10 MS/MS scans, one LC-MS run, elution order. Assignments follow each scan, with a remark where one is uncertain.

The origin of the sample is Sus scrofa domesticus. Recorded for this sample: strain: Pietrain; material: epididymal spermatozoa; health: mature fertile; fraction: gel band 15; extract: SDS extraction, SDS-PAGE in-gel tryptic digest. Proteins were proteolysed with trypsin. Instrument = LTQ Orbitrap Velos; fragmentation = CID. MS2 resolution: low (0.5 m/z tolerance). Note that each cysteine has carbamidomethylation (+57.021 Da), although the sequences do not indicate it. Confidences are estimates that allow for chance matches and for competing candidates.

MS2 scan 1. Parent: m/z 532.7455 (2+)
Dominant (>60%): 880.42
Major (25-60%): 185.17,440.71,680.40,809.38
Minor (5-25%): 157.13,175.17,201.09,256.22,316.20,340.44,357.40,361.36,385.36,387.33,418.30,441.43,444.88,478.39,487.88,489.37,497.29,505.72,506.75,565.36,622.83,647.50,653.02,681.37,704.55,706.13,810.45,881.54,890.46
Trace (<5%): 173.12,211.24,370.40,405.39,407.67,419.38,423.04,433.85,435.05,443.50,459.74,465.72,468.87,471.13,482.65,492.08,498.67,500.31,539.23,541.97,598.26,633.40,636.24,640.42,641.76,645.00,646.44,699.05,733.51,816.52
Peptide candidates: {"ALAEDM[Oxidation]GWR": 0.99}
Matched intensity: 63%
Ion assignments:
- a2 or y1-H2O, 157.13
- y1, 175.17
- b2, 185.17
- b3, 256.22
- y2, 361.36
- b4, 385.36
- y3, 418.30
- y3 13C, 419.38
- y7++, 440.71
- y8++, 497.29
- b5, 500.31
- y4, 565.36
- y5, 680.40
- y5 13C, 681.37
- y6, 809.38
- y6 13C, 810.45
- y7, 880.42
- y7 13C, 881.54
- b8, 890.46

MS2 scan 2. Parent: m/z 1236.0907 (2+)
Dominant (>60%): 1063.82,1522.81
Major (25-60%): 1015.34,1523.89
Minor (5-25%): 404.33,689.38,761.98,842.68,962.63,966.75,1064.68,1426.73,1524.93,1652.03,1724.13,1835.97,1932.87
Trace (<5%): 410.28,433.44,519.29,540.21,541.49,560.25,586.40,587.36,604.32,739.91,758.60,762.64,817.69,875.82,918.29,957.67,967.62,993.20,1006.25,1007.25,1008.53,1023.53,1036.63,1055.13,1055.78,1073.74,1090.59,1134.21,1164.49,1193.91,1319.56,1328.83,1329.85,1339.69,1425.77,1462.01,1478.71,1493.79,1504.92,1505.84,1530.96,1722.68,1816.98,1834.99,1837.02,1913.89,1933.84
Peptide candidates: {"[Acetyl]-SSEPPPPSQPPTHQSSVGLDTQR": 0.99}
Matched intensity: 66%
Ion assignments:
- y3, 404.33
- y4, 519.29
- b5, 540.21
- y6, 689.38
- y14++, 761.98
- y9, 962.63
- y18++, 966.75
- y19++, 1015.34
- y20++, 1063.82
- y10, 1090.59
- y12, 1328.83
- y12 13C, 1329.85
- y13, 1425.77
- y14-H2O, 1504.92
- y14-NH3, 1505.84
- y14, 1522.81
- y14 13C, 1523.89
- y17-H2O, 1816.98
- y17, 1834.99

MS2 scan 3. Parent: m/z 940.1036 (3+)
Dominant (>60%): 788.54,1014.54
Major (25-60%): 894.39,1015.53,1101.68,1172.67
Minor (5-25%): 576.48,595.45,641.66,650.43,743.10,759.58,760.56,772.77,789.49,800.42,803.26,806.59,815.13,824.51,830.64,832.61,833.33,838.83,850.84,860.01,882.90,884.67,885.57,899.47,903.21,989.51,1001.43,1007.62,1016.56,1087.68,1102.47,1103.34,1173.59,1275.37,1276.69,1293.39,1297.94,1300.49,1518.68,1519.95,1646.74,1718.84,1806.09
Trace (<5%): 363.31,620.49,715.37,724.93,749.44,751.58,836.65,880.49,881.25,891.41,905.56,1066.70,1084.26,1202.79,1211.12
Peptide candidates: {"LRYQNLENDEDGAQASPEPDGGVSTR": 0.90}
Matched intensity: 56%
Ion assignments:
- y3, 363.31
- y6, 576.48
- y16++, 772.77
- y8 or b6, 788.54
- b14-H2O++, 815.13
- b15-H2O++ or b15-NH3++, 850.84
- y18-H2O++, 885.57
- y18++ or b16-H2O++, 894.39
- b16++, 903.21
- y10, 1014.54
- y10 13C, 1015.53
- y11, 1101.68
- y12, 1172.67
- y12 13C, 1173.59
- y24++, 1275.37
- b13, 1518.68
- b14, 1646.74

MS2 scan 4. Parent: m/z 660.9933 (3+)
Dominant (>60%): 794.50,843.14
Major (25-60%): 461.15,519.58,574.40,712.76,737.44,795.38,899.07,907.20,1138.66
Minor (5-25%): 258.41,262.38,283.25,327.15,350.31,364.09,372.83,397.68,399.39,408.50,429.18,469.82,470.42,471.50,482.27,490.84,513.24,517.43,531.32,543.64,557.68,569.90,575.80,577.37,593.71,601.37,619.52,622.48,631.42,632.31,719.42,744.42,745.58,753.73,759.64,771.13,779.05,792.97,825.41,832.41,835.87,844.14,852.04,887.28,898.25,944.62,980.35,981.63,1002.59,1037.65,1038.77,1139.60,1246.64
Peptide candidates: {"ALSINASSVEVNAMSSSTGR": 0.60, "something else": 0.40}
Ion assignments:
- b5-NH3, 482.27
- y11++, 569.90
- y12++, 619.52
- b15++, 737.44
- b8, 744.42
- b9, 843.14
- b9 13C, 844.14
- y18++, 899.07

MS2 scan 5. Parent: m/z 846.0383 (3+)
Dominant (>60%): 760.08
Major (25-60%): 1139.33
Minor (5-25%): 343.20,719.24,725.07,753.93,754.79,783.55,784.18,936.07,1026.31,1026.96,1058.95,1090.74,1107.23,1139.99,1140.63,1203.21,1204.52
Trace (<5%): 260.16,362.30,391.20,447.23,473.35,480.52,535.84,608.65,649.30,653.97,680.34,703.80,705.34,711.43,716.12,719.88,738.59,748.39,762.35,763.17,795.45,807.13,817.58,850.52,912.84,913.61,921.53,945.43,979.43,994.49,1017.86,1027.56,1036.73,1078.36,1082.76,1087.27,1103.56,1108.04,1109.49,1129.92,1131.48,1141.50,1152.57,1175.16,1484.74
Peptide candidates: {"MGAPEYGM[Oxidation]AEYLFDKHTLGSSES": 0.95}
Matched intensity: 47%
Ion assignments:
- b3, 260.16
- y9++, 473.35
- b6, 649.30
- y7, 680.34
- y20+++, 760.08
- y14++, 807.13
- y9, 945.43
- b17++, 979.43
- y18++, 1026.31
- y19++, 1090.74
- y20++, 1139.33
- y22++, 1203.21

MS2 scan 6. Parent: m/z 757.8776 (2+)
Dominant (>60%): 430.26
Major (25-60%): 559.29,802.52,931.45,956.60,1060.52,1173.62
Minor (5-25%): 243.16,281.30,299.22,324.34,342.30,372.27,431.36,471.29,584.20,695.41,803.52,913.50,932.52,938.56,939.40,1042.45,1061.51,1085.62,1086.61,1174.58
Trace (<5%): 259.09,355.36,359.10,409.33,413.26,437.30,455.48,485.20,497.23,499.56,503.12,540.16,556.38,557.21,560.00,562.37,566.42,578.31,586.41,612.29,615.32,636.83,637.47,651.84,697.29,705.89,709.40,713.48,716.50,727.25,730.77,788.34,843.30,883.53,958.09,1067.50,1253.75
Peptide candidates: {"ELVLEEGWEPASR": 0.99}
Matched intensity: 80%
Ion assignments:
- b2, 243.16
- b3-H2O, 324.34
- b3, 342.30
- y4-NH3, 413.26
- y4, 430.26
- y4 13C, 431.36
- b4-H2O, 437.30
- b4, 455.48
- a5, 556.38
- y5, 559.29
- b5-H2O, 566.42
- b5, 584.20
- y11++, 636.83
- b6-H2O, 695.41
- b6, 713.48
- y7, 802.52
- y7 13C, 803.52
- y8-H2O, 913.50
- y8, 931.45
- y8 13C, 932.52
- b8-H2O, 938.56
- b8-H2O 13C, 939.40
- b8, 956.60
- y9-H2O, 1042.45
- y9, 1060.52
- y9 13C, 1061.51
- b9-H2O, 1067.50
- b9, 1085.62
- b9 13C, 1086.61
- y10, 1173.62
- y10 13C, 1174.58
- b11, 1253.75

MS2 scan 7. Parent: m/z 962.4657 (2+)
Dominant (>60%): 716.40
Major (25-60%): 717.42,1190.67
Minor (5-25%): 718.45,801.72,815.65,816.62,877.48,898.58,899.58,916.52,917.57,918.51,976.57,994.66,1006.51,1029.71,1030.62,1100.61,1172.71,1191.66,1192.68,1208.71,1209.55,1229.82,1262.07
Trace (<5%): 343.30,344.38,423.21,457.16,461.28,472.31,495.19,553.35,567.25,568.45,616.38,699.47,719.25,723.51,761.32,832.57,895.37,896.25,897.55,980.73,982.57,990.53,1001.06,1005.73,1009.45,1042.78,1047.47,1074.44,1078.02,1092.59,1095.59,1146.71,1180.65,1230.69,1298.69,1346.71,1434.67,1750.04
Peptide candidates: {"LSYCGGGEALTVPFEPAR": 0.99}
Matched intensity: 64%
Ion assignments:
- y3, 343.30
- y4, 472.31
- a5, 553.35
- y6-NH3, 699.47
- y6, 716.40
- y6 13C, 717.42
- y7, 815.65
- b9-H2O, 877.48
- b9, 895.37
- b9 13C, 896.25
- y8-H2O, 898.58
- y8, 916.52
- y8 13C, 917.57
- b10-H2O, 990.53
- y9, 1029.71
- y10, 1100.61
- a12, 1180.65
- b12-H2O, 1190.67
- b12-H2O 13C, 1191.66
- b12, 1208.71
- b12 13C, 1209.55
- y11, 1229.82
- y11 13C, 1230.69
- b14-H2O, 1434.67
- b17, 1750.04

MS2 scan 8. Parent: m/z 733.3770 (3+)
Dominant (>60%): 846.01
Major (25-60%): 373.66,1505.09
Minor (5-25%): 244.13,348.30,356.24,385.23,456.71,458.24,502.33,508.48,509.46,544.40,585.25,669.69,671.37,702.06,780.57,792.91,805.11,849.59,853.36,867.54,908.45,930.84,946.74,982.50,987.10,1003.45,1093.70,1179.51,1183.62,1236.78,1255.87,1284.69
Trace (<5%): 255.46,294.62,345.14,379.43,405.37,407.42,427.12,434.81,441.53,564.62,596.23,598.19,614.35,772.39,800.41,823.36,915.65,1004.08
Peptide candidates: unidentified

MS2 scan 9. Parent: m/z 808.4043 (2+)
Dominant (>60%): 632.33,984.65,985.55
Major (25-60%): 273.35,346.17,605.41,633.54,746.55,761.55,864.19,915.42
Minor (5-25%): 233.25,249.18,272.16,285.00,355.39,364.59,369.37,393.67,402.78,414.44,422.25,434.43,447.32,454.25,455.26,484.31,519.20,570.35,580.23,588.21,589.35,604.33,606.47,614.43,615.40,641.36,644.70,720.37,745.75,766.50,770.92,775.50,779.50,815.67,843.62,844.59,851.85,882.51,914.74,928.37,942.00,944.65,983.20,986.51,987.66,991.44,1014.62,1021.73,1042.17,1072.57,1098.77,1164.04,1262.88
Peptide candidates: unassigned

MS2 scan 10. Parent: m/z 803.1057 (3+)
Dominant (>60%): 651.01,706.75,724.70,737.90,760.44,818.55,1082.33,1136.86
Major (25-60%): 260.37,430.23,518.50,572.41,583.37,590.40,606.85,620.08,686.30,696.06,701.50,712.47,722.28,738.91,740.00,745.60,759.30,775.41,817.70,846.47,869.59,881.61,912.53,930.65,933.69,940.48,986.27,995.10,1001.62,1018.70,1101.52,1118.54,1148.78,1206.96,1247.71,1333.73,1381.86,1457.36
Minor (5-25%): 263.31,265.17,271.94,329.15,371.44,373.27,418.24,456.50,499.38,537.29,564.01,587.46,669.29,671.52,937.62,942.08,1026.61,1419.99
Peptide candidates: none found